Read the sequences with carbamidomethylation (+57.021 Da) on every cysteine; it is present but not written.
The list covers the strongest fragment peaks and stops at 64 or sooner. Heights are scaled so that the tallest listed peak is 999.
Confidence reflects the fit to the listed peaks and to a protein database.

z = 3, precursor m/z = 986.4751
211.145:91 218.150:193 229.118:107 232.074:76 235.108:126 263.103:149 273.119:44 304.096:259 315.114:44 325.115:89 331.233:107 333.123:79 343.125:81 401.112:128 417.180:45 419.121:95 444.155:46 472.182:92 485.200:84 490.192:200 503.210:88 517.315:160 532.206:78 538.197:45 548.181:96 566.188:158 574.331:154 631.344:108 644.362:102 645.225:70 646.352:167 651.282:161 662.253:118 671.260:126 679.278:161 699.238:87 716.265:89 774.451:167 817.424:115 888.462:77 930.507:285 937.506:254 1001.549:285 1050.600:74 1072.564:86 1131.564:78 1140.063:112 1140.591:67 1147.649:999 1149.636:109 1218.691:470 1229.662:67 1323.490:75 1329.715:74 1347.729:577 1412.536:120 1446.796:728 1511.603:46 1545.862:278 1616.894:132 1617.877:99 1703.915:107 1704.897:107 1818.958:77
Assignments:
- 218.150: y2 +AK
- 331.233: y3 +L
- 517.315: y4 +W
- 646.352: y5 +E
- 774.451: y6 +K
- 937.506: y7 +Y
- 1050.600: y8 +I
- 1147.649: y9 +P
- 574.331: y9 2+
- 1218.691: y10 +A
- 1347.729: y11 +E
- 1446.796: y12 +V
- 1545.862: y13 +V
- 1616.894: y14 +A
- 1703.915: y15 +S
- 1140.063: y20 2+
- 263.103: b2 +FD
- 566.188: b5 +N[+0.9840]GM
- 679.278: b6 +I
- 1412.536: b13
- 1511.603: b14 +V
- 1329.715: y11-H2O
- 1131.564: y20-NH3 2+
- 548.181: b5-H2O
- 662.253: b6-NH3
- 1323.490: b12-H2O
- 235.108: a2
- 538.197: a5
- 651.282: a6
- 211.145: internal PI
- 229.118: internal VE
- 232.074: internal CA
- 273.119: internal NSA
- 304.096: internal N[+0.9840]GM
- 315.114: internal CAT-H2O
- 333.123: internal CAT
- 417.180: internal N[+0.9840]GMI
- 419.121: internal DN[+0.9840]GM
- 631.344: internal PIYKE
- 817.424: internal PIYKEW
Match: FDN[+0.9840]GMICATENSAVVEAPIYKEWLAK
P(correct): 95%
Modified residues: deamidation on N3; Elemental formula: C132H201N31O42S2; Calculated monoisotopic mass: 2956.3987 Da; Error: +1.6 ppm; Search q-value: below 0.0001; From protein: Aldehyde-alcohol dehydrogenase (adhE, A0AAX1K2M4); Precursor neutral mass: 2956.403 Da

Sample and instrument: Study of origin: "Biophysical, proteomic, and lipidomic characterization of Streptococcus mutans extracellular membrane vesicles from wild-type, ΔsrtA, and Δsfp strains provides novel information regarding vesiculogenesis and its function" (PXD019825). organism=Streptococcus mutans serotype C. Recorded for this sample: material: cytoplasmic membrane; medium: Terleckyj defined medium; genotype: sfp deletion. Enzyme used for proteolysis: trypsin. Acquisition was done on Q Exactive HF.